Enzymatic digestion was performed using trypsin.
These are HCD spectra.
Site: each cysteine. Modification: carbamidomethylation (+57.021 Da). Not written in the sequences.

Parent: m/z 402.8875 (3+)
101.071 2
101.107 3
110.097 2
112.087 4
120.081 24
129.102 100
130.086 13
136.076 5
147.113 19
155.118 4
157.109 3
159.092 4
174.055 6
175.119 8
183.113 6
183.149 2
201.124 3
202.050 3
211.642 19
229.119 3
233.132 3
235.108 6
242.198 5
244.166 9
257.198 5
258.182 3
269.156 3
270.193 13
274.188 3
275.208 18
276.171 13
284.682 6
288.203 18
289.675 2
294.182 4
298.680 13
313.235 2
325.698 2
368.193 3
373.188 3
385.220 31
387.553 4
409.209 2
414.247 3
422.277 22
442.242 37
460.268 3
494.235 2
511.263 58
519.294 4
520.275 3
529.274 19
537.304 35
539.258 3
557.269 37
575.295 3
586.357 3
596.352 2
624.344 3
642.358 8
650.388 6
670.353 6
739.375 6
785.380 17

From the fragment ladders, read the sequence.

In neutral form, the 3+ precursor at m/z 402.8875 has a mass of 1205.641 Da.

Take water plus a proton (19.018) as the start and read the y series from the C-terminus:
y1 147.113: +128.095 = K
y2 275.208: +128.095 = K
y3 422.277: +147.069 = F
y4 537.304: +115.027 = D
y5 650.388: +113.084 = L/I
How far from the last y ion to MH+? 556.26 = a gap, left open

b ladder, starting at 1.007 for a proton, read from the N-terminus:
b2 270.193: +269.186 = maybe L/I + R; order not shown
b3 385.220: +115.027 = D
b4 442.242: +57.022 = G
b5 557.269: +115.027 = a gap consistent with D
b6 670.353: +113.084 = L/I
b7 785.380: +115.027 = D
From the last b ion to the whole peptide (MH+ - H2O): 403.26 = a gap, left open

Reading, N- to C-terminus: [269.186]DG[115.027]LDFKK (unresolved stretches are given as masses). L = Leu or Ile.

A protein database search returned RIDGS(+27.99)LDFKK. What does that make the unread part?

- RI: calculated 269.185, observed 269.186
- S(+27.99): calculated 115.027, observed 115.027
Whole peptide: calculated 1205.640 Da, measured 1205.641.

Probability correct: 0.90
Interpreted peaks:
* 101.107 = K immonium
* 112.087 = R-NH3 immonium
* 120.081 = F immonium
* 129.102 = y1-H2O
* 130.086 = y1-NH3
* 147.113 = y1
* 201.124 = int ID-CO
* 211.642 = y3 2+
* 229.119 = int ID
* 242.198 = a2
* 257.198 = y2-H2O
* 258.182 = y2-NH3
* 269.156 = y4 2+
* 270.193 = b2
* 275.208 = y2
* 276.171 = int FK
* 325.698 = y5 2+
* 368.193 = b3-NH3
* 385.220 = b3
* 414.247 = a4
* 422.277 = y3
* 442.242 = b4
* 519.294 = y4-H2O
* 520.275 = y4-NH3
* 529.274 = a5
* 537.304 = y4
* 539.258 = b5-H2O
* 557.269 = b5
* 642.358 = a6
* 650.388 = y5
* 670.353 = b6
* 785.380 = b7